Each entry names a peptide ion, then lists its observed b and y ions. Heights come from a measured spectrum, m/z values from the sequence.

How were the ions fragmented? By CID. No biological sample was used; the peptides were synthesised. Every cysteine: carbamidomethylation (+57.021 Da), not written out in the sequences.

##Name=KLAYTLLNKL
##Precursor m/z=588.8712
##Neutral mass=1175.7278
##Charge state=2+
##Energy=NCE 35
# 质荷比  相对强度  归属
242.186  10  b2
260.197  9  y2
313.223  5  b3
374.240  11  y3
402.255  4  b7++
432.763  2  y7++
459.276  6  b8++
468.282  4  y8++
476.287  22  b4
487.324  15  y4
523.324  100  b9++
524.824  1  y9++
577.334  12  b5
600.408  7  y5
690.419  21  b6
701.456  20  y6
803.503  44  b7
864.519  16  y7
917.545  41  b8
935.556  44  y8
1045.641  6  b9
1048.640  39  y9
$$$$

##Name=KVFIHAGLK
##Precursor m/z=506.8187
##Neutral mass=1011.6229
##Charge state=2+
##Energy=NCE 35
# 质荷比  相对强度  归属
228.171  8  b2
317.218  3  y3
375.239  4  b3
377.224  1  b7++
388.255  11  y4
393.237  5  y7++
433.766  6  b8++
442.771  24  y8++
488.323  10  b4
525.314  16  y5
625.382  9  b5
638.398  18  y6
696.419  5  b6
753.441  2  b7
785.467  100  y7
866.525  20  b8
884.535  60  y8
$$$$

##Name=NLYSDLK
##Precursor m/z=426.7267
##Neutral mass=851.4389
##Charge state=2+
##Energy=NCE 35
# 质荷比  相对强度  归属
228.134  25  b2
260.197  10  y2
369.705  3  y6++
375.224  1  y3
391.198  6  b3
462.256  11  y4
593.257  7  b5
625.319  100  y5
738.403  1  y6
$$$$

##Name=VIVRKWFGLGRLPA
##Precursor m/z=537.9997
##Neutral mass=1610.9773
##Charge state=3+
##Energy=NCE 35
# 质荷比  相对强度  归属
187.108  8  y2
213.160  11  b2
228.650  2  y4++
298.716  2  b5++
300.192  2  y3
312.228  2  b3
313.703  2  y6++
342.214  2  y7++
391.755  17  b6++
415.748  4  y8++
456.293  12  y4
465.290  20  b7++
468.329  9  b4
493.800  49  b8++
508.787  56  y9++
513.314  53  y5
550.342  4  b9++
572.835  4  y10++
578.853  2  b10++
596.424  22  b5
626.398  38  y6
650.885  9  y11++
656.904  11  b11++
683.420  97  y7
700.420  100  y12++
713.446  20  b12++
756.962  35  y13++
761.972  33  b13++
782.504  7  b6
830.488  27  y8
929.572  1  b7
1016.568  2  y9
$$$$

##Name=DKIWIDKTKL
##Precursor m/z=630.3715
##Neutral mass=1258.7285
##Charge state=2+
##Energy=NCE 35
# 质荷比  相对强度  归属
244.129  13  b2
260.197  9  y2
357.213  23  b3
359.229  3  y6++
361.245  5  y3
386.205  1  b6++
452.269  1  y7++
489.340  23  y4
500.777  3  b8++
508.811  6  y8++
543.293  19  b4
564.824  100  b9++
572.858  48  y9++
604.366  20  y5
656.377  13  b5
717.451  22  y6
771.404  21  b6
899.499  9  b7
903.530  68  y7
1000.546  8  b8
1016.614  29  y8
$$$$